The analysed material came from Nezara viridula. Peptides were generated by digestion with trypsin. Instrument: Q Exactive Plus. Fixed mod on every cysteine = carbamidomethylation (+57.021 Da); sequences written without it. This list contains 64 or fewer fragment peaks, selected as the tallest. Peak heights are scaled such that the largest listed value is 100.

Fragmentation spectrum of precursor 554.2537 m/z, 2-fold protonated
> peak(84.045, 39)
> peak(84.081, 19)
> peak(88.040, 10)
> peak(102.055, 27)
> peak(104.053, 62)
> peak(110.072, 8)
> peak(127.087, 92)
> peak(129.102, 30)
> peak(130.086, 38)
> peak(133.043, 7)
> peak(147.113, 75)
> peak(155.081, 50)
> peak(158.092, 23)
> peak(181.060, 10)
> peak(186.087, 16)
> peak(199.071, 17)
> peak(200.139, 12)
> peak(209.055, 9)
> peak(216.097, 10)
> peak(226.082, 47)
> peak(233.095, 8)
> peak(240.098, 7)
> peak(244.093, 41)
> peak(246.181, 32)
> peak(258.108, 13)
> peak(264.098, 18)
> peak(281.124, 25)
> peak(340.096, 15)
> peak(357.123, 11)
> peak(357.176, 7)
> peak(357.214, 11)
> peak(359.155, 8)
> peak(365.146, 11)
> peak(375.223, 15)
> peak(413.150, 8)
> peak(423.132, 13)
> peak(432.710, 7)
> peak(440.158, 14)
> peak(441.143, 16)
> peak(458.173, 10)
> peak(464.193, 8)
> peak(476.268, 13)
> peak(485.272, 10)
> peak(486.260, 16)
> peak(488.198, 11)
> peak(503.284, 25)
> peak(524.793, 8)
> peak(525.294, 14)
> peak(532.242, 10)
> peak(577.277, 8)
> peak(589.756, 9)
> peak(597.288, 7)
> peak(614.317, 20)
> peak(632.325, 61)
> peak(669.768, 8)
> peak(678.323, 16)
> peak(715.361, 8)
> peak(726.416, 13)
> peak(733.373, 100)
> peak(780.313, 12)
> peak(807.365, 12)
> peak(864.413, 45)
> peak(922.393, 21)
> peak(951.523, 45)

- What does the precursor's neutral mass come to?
  1106.493 Da, the result of (m/z minus 1.00728) times 2.

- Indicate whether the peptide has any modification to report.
  Nope.

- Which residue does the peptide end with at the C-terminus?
  K, lysine.

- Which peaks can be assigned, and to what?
  y6 at 733.373; y1 at 147.113; imm M at 104.053; y5 at 632.325; b2-H2O at 226.082; y7 at 864.413; b2 at 244.093; imm E-H2O at 84.045; y1-NH3 at 130.086; y2 at 246.181; y1-H2O at 129.102; a1 at 102.055; y4 at 503.284; y5-H2O at 614.317; imm K-NH3 at 84.081; y4-NH3 at 486.260; y3 at 375.223; internal EQ at 258.108; b3-H2O at 357.123; y3-H2O at 357.214; internal TEQE at 488.198; b4-H2O at 458.173; a2 at 216.097; y4-H2O at 485.272; internal MT at 233.095; internal TEQ at 359.155; y6-H2O at 715.361; y7 2+ at 432.710; internal EQ-H2O at 240.098; internal QEV at 357.176

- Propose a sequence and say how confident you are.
  ENMTEQEVK
Probability correct: 0.99

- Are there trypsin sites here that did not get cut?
  None present.